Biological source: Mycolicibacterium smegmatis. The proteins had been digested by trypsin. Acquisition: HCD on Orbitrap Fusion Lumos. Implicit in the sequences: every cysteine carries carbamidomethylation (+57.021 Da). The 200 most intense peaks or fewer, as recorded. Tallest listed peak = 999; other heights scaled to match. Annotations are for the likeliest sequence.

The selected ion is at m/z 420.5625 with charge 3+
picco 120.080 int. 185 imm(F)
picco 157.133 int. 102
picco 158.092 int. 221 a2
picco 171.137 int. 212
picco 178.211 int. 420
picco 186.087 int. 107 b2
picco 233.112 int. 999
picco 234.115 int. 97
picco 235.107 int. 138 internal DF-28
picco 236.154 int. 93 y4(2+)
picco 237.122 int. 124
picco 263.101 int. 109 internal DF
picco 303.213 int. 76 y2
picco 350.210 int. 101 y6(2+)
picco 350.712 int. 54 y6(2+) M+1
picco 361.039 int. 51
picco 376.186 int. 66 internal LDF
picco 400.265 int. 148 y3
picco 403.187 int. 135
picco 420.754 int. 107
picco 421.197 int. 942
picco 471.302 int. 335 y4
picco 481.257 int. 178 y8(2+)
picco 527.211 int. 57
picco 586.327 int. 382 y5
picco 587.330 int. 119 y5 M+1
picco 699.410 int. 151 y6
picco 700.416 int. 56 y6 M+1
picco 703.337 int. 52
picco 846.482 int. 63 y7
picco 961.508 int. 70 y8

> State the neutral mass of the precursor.
1258.666 Da; that is (m/z − 1.00728) times 3.

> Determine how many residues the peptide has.
A total of 11 residues.

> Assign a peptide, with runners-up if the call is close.
* NALDFLDAPKR | 99%

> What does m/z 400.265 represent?
Peak at m/z 400.265, assigned y3: the last 3 residues (PKR), charge 1+.

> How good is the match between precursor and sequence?
Calculated m/z 420.5629 implies an error of -1.0 ppm.

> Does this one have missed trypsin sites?
Uncut after K10; total 1.